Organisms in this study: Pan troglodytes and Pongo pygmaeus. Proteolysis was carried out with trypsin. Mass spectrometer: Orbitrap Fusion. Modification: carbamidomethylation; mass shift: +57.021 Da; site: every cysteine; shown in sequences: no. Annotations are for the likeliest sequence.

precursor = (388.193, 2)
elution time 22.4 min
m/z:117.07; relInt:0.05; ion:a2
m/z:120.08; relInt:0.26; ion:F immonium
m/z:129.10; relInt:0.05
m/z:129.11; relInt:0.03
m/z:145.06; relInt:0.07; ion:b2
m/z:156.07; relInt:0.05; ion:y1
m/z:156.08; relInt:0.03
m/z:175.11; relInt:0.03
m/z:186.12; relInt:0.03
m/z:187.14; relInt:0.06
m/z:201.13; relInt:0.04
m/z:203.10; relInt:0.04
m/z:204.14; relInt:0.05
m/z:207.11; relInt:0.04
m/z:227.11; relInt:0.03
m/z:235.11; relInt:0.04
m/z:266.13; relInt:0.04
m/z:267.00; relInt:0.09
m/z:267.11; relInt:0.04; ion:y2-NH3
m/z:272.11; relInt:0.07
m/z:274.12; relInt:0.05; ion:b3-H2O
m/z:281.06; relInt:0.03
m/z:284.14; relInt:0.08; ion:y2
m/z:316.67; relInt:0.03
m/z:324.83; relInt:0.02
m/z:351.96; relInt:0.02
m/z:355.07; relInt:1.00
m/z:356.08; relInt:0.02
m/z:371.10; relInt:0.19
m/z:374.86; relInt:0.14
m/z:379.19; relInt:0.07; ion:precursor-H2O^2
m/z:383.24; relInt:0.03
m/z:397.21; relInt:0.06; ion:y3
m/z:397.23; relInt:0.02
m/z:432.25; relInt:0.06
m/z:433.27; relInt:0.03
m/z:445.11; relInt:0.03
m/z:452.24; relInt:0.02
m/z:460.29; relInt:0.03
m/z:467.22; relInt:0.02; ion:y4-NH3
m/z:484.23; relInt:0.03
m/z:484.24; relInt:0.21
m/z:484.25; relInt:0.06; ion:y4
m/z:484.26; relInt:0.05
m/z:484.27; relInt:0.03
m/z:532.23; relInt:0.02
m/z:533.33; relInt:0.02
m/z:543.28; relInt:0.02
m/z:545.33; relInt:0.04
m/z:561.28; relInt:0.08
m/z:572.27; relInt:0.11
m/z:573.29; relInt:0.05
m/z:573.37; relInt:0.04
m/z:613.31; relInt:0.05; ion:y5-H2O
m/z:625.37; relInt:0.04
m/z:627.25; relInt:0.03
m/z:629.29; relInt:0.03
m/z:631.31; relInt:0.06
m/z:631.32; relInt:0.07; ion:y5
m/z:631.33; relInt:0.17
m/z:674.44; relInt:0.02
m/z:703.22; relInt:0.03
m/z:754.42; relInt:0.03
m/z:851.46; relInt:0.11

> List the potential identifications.
- GSFSIQH (99%)

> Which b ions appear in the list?
b2.

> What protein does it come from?
Semenogelin-2 (SEMG2, Q5U7N4, Pan troglodytes), residues 61 to 67; number of other genes with the same peptide: 1.